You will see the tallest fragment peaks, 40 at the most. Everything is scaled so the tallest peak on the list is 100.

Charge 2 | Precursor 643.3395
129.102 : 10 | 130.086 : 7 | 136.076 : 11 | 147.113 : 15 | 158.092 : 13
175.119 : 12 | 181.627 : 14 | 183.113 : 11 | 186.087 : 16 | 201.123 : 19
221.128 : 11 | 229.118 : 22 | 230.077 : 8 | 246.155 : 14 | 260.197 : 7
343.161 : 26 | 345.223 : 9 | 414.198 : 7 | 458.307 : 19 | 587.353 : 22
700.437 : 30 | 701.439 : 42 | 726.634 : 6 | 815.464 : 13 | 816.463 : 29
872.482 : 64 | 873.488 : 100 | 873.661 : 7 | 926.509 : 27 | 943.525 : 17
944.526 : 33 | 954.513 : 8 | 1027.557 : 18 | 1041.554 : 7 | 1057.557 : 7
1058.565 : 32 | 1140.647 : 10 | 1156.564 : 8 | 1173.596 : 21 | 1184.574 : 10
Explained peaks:
  175.119 y1
  246.155 y2
  345.223 y3
  458.307 y4
  587.353 y5
  700.437 y6
  815.464 y7
  872.482 y8
  943.525 y9
  1057.557 y10
  229.118 b2
  343.161 b3
  414.198 b4
  158.092 y1-NH3
  926.509 y9-NH3
  201.123 a2
  186.087 internal NA
  230.077 internal DN
Likeliest peptide: LDNAGDLELVAR
Confidence: 0.99
Mass error: -2.3 ppm; Share of listed intensity explained: 45%; Bonds covered: 10 of 11; Precursor neutral mass: 1284.664 Da; Termini: one end was not made by the enzyme; Residues the ladder does not order: L1-D2

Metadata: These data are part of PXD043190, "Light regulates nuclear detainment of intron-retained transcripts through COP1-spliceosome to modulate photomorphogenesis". The sample was sourced from Arabidopsis thaliana. The digest was prepared with trypsin. Measured on Orbitrap Fusion (HCD).